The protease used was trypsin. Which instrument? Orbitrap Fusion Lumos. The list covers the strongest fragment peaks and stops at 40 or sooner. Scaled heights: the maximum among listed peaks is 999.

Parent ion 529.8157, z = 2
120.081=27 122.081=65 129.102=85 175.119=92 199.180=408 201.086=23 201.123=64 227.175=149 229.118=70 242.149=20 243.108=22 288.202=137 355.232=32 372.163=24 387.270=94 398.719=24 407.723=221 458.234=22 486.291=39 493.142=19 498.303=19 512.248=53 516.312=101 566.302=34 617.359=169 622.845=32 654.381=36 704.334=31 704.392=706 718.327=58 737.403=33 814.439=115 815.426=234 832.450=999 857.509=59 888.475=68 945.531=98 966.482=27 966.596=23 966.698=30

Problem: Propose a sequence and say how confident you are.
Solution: LLQSTEVLR (prob. 0.99)

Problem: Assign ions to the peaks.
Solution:
| m/z | ion |
|---|---|
| 832.450 | y7 |
| 704.392 | y6 |
| 199.180 | a2 |
| 815.426 | y7-NH3 |
| 407.723 | y7-H2O^2 |
| 617.359 | y5 |
| 227.175 | b2 |
| 288.202 | y2 |
| 814.439 | y7-H2O |
| 516.312 | y4 |
| 945.531 | y8 |
| 387.270 | y3 |
| 175.119 | y1 |
| 229.118 | int(EV) |
| 201.123 | int(EV-CO) |
| 355.232 | b3 |
| 242.149 | int(LQ) |
| 498.303 | y4-H2O |

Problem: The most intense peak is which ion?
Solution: m/z 832.450: y7, the last 7 residues (QSTEVLR), charge 1+.

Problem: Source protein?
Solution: Uncharacterized protein (SS50377_13009, V6LQT9), residues 399 to 407.

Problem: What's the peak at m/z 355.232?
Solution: m/z 355.232 is labelled b3, which refers to the first 3 residues (LLQ), charge 1+.